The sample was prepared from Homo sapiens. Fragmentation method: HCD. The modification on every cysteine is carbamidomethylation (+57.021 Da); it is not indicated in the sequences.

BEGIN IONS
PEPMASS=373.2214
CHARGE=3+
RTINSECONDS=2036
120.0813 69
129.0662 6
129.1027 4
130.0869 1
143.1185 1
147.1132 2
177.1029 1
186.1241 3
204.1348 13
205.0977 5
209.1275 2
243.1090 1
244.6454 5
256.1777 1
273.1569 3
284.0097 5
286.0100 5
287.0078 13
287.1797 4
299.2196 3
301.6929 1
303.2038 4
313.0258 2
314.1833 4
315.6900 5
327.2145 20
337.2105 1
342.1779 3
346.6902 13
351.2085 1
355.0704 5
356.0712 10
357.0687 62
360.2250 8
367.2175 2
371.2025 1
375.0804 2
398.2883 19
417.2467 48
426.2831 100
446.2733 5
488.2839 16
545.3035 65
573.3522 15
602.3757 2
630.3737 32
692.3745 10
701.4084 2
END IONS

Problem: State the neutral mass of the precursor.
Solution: That works out to 1116.642 Da: (m/z − 1.00728) × 3.

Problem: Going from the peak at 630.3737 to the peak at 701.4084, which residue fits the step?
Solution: With a residue mass of 71.0371, alanine (A) matches the gap of 71.0347.

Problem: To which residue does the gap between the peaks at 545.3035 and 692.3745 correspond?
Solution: For a gap of 147.0710, the match is phenylalanine (F), with residue mass 147.0684.

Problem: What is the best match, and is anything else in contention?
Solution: RVAVFGAGGVGK
Match confidence: 0.99

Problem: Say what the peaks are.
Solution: 426.2831 b4+, 120.0813 imm. F, 545.3035 y7+, 417.2467 y5+, 630.3737 b6+, 327.2145 b3+, 398.2883 a4+, 488.2839 y6+, 573.3522 b5+, 204.1348 y2+, 346.6902 y8++, 692.3745 y8+, 360.2250 y4+, 129.0662 internal-GA, 244.6454 y6++, 315.6900 b6++, 205.0977 internal-FG, 129.1027 y1-H2O+, 287.1797 b5++, 303.2038 y3+, 186.1241 y2-H2O+, 299.2196 a3+, 273.1569 y7++, 147.1132 y1+, 209.1275 y5++, 701.4084 b7+, 602.3757 a6+, 367.2175 precursor-H2O+++, 243.1090 internal-GAGG, 351.2085 b7++, 177.1029 internal-FG-CO, 371.2025 b8-NH3++, 130.0869 y1-NH3+, 256.1777 b2+

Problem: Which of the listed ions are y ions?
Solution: y1, y2, y3, y4, y5, y6, y7 and y8.

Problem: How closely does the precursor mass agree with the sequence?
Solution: Error +1.8 ppm vs. calculated m/z 373.2207.

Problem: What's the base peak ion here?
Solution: The signal at m/z 426.2831 corresponds to b4+, namely the first 4 residues (RVAV), charge 1+.